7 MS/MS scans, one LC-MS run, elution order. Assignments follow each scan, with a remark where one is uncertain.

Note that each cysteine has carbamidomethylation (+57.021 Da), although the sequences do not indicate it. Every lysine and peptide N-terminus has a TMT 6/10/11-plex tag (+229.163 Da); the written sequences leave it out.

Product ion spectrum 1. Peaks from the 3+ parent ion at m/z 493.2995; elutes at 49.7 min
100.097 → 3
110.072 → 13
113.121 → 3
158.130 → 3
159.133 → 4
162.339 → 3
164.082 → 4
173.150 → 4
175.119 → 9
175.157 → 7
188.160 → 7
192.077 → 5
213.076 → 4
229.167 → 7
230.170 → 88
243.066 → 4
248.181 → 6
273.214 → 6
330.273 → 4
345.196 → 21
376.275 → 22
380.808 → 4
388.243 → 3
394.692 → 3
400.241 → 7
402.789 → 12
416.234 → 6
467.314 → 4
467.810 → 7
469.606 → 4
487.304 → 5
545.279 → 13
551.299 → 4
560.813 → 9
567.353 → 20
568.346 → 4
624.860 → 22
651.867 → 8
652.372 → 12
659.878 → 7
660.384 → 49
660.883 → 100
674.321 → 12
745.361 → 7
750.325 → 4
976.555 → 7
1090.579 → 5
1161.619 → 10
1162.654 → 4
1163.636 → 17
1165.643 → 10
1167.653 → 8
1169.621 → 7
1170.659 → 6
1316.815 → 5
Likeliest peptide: DAEEAKK - 0.90
Mods: only the fixed ones; Taxon: Bos taurus
Assigned peaks:
230.170	tag ion
376.275	y1
345.196	b1
567.353	y6^2
545.279	b3
674.321	b4
402.789	y3^2
745.361	b5
416.234	b2
487.304	precursor-H2O^3
467.314	y4^2
388.243	a2

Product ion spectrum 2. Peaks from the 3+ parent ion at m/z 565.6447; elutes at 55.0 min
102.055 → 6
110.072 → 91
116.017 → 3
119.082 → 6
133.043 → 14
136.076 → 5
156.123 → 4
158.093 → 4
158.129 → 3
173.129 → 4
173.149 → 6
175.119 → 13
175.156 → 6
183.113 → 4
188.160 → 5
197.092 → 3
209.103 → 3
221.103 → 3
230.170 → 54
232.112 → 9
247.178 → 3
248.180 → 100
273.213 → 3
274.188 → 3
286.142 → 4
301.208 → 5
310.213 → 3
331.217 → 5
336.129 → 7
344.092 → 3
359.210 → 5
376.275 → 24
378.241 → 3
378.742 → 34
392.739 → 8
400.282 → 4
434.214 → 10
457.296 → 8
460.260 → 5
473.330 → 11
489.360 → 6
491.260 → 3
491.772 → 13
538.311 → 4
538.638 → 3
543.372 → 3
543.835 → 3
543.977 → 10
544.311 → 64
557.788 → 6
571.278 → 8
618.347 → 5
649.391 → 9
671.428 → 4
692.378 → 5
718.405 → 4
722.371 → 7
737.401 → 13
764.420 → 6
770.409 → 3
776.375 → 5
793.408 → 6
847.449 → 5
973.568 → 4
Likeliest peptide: unidentified

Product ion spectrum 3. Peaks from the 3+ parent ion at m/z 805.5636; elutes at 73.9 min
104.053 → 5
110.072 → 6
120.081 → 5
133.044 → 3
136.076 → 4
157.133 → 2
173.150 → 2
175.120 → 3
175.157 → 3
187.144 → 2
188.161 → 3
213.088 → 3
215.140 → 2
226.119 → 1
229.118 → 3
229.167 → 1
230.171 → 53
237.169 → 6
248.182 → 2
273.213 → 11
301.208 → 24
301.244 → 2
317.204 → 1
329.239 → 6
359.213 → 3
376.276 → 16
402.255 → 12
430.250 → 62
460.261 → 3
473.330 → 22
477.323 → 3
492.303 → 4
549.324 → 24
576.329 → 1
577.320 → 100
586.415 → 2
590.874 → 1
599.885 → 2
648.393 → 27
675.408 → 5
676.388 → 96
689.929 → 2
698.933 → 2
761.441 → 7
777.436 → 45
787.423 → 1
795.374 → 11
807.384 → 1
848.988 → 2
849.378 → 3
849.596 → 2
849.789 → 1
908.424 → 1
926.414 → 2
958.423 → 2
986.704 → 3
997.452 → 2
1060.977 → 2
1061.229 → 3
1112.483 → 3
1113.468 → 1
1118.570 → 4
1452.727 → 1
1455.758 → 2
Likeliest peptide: unassigned

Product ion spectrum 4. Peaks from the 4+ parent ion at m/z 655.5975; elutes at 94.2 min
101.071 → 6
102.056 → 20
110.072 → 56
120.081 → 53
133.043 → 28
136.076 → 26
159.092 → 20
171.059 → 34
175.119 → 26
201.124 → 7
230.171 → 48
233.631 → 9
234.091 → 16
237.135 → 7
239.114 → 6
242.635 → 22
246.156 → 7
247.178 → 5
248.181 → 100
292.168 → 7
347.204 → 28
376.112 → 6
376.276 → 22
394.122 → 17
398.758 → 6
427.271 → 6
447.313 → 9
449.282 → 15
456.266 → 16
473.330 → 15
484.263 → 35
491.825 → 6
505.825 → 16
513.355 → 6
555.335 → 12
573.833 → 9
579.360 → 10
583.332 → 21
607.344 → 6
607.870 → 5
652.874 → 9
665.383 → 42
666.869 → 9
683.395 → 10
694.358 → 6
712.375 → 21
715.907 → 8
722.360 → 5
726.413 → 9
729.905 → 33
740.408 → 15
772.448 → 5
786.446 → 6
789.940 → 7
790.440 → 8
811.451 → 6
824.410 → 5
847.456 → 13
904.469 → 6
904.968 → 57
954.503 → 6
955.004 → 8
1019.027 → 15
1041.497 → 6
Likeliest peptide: no reliable match

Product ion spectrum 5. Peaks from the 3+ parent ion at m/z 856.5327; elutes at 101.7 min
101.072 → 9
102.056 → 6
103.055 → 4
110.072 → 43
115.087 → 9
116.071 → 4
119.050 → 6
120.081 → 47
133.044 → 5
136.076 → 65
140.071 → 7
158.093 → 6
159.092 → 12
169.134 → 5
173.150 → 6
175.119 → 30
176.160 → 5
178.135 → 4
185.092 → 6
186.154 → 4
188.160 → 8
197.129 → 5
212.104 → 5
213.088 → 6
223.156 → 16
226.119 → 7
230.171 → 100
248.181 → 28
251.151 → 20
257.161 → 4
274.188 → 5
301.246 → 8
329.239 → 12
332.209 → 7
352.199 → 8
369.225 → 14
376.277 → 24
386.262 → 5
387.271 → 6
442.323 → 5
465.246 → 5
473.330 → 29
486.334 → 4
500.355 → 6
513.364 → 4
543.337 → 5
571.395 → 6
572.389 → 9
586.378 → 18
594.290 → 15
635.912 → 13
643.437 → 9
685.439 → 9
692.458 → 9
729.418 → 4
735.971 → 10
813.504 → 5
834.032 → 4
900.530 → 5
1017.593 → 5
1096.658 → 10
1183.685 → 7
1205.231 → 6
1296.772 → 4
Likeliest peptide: no reliable match

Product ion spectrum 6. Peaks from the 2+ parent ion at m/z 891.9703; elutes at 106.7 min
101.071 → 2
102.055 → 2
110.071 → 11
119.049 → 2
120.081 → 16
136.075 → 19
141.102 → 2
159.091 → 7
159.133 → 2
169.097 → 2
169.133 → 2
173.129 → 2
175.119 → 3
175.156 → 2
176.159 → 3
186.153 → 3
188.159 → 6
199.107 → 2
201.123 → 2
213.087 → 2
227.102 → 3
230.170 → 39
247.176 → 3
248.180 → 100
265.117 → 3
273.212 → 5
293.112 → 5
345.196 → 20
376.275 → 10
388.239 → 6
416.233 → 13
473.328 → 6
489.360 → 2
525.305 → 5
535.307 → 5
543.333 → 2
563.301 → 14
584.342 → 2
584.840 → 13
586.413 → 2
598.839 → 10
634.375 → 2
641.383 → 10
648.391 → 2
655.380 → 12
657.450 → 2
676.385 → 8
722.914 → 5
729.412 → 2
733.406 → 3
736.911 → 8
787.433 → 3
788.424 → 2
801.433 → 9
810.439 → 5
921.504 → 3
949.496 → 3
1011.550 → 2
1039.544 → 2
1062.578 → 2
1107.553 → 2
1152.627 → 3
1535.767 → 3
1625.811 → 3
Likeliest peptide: no peptide assigned

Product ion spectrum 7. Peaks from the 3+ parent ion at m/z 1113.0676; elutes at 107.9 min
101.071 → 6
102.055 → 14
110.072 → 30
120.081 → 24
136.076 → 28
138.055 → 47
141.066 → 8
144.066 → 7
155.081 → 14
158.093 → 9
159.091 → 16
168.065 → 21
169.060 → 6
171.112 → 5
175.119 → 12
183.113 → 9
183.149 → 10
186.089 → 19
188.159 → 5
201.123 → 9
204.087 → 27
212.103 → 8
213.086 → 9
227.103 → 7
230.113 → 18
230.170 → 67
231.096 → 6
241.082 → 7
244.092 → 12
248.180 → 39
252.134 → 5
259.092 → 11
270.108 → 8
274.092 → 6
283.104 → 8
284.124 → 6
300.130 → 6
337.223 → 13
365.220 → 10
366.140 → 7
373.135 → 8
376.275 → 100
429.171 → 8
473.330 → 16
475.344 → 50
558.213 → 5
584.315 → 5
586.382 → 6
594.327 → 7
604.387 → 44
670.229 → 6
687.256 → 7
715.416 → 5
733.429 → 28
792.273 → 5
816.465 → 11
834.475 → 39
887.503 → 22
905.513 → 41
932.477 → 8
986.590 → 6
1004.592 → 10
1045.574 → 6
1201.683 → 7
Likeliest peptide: unassigned

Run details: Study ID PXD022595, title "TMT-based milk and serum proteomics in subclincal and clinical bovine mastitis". Sampled organism(s): Bos taurus. Naturally occurring bovine mastitis was studied by quantifying milk and serum proteome changes in healthy cows, cows with subclinical mastitis and cows with clinical mastitis. Samples from individual cows were TMT sixplex labelled together with a pooled internal standard and analysed by shotgun LC-MS/MS; these runs are the serum sets. BCA protein assay; 35 µg protein reduced (DTT), alkylated (IAA), acetone-precipitated, trypsin-digested; TMT sixplex labelling with pooled internal standard; DDA LC-MS/MS on Q Exactive. Experimental condition: material: serum. Protease for the digest: trypsin. Run on Q Exactive.